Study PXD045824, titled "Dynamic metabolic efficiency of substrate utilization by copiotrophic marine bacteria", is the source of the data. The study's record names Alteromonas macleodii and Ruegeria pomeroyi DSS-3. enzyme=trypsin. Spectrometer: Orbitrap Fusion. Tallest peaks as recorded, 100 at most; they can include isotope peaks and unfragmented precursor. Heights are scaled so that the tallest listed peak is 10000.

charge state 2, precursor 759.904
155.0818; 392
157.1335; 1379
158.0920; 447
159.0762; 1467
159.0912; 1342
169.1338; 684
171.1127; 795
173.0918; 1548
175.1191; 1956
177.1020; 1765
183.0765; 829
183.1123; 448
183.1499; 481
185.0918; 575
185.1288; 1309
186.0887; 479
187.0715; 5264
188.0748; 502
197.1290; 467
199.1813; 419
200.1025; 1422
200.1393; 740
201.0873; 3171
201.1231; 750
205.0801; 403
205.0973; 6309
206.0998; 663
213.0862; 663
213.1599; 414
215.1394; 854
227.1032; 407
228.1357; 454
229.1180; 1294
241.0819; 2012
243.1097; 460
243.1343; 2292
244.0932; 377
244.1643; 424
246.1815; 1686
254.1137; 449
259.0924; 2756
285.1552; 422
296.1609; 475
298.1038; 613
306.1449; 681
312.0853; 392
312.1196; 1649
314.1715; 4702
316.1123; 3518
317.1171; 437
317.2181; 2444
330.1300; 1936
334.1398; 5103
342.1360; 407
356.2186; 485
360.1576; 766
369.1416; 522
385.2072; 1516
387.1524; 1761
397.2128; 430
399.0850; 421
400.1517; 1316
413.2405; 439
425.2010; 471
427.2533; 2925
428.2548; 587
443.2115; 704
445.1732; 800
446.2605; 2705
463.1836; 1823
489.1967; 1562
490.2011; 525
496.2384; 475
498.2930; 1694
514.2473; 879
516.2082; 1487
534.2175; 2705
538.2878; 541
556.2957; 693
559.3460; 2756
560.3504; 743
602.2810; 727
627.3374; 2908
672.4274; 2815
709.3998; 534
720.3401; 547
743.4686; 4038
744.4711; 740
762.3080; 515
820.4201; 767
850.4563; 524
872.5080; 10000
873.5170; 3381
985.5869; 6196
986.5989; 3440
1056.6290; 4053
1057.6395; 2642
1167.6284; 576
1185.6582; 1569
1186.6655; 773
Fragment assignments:
| m/z | ion |
|---|---|
| 246.1815 | y2+ +VK |
| 317.2181 | y3+ +A |
| 446.2605 | y4+ +E |
| 559.3460 | y5+ +I |
| 672.4274 | y6+ +I |
| 743.4686 | y7+ +A |
| 872.5080 | y8+ +E |
| 985.5869 | y9+ +I |
| 1056.6290 | y10+ +A |
| 1185.6582 | y11+ +E |
| 205.0973 | b2+ +FG |
| 334.1398 | b3+ +E |
| 463.1836 | b4+ +E |
| 534.2175 | b5+ +A |
| 445.1732 | b4-H2O+ |
| 516.2082 | b5-H2O+ |
| 177.1020 | a2+ |
| 306.1449 | a3+ |
| 157.1335 | internal AI-CO |
| 159.0762 | internal GE-CO |
| 171.1127 | internal AV |
| 173.0918 | internal EA-CO |
| 183.0765 | internal EA-H2O |
| 185.1288 | internal AI |
| 187.0715 | internal GE |
| 201.0873 | internal EA |
| 215.1394 | internal IE-CO |
| 241.0819 | internal EE-H2O |
| 243.1343 | internal IE |
| 259.0924 | internal EE |
| 296.1609 | internal EAI-H2O |
| 298.1038 | internal GEE-H2O |
| 312.1196 | internal EEA-H2O |
| 314.1715 | internal EAI |
| 316.1123 | internal GEE |
| 330.1300 | internal EEA |
| 356.2186 | internal IIE |
| 385.2072 | internal AIEA |
| 387.1524 | internal GEEA |
| 413.2405 | internal IEAV |
| 427.2533 | internal IEAI |
| 443.2115 | internal EEAI |
| 188.0748 | internal GE isotope |
| 206.0998 | b2+ isotope |
| 317.1171 | internal GEE isotope |
| 428.2548 | internal IEAI isotope |
| 560.3504 | y5+ isotope |
| 744.4711 | y7+ isotope |
| 873.5170 | y8+ isotope |
| 986.5989 | y9+ isotope |
| 1057.6395 | y10+ isotope |
| 1186.6655 | y11+ isotope |
Interpretation: FGEEAIEAIIEAVK
Match probability: 0.99
PTMs: none
Formula: C69H111N15O23
Calculated mass: 1517.7977 Da
Species: Ruegeria pomeroyi
Precursor neutral mass: 1517.793 Da